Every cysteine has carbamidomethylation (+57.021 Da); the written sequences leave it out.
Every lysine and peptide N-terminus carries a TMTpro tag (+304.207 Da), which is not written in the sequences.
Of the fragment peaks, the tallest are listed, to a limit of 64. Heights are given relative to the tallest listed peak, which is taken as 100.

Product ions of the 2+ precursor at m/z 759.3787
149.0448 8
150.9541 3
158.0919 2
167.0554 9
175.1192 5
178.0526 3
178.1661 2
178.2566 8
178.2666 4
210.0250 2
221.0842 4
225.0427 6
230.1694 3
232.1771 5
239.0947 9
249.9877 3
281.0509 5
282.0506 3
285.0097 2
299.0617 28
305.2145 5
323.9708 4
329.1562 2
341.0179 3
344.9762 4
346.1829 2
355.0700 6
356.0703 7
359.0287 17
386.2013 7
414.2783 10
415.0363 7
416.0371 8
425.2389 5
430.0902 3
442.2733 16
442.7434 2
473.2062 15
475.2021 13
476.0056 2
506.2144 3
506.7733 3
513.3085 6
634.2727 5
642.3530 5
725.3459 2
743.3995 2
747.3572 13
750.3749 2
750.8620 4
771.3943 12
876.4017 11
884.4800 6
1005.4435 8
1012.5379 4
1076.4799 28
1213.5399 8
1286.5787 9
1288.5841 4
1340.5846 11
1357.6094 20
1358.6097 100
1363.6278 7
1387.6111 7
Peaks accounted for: 1076.48 = y9 | 442.27 = b1 | 747.36 = y6 | 771.39 = b4 | 876.40 = y7 | 414.28 = a1 | 1005.44 = y8 | 513.31 = b2 | 884.48 = b5 | 175.12 = y1 | 634.27 = y5 | 305.21 = intact tag | 642.35 = b3 | 1012.54 = b6 | 750.86 = precursor-NH3^2 | 506.21 = y4 | 506.77 = b6^2 | 158.09 = y1-NH3 | 743.40 = a4 | 346.18 = y3 | 442.74 = b5^2 | 750.37 = precursor-H2O^2 | 329.16 = y3-NH3
Best candidate: HAEEIQCNGR [very high]
Chemical formula: C55[13C]7H101N19[15N]2O21S
Bond coverage: 8 of 9
From protein: Cysteine and glycine-rich protein 3 (Csrp3, P50462)
Species: Mus musculus
Precursor neutral mass: 1516.743 Da
Cleavage: one end was not made by the enzyme
Order not shown by the fragments: N8-G9

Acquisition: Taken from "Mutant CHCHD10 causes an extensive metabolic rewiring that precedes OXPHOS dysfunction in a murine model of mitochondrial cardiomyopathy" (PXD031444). In terms of species, the sample is from Mus musculus. The sample: material: heart. The peptides come from proteins digested with trypsin. Which instrument and fragmentation? Orbitrap Fusion Lumos and HCD.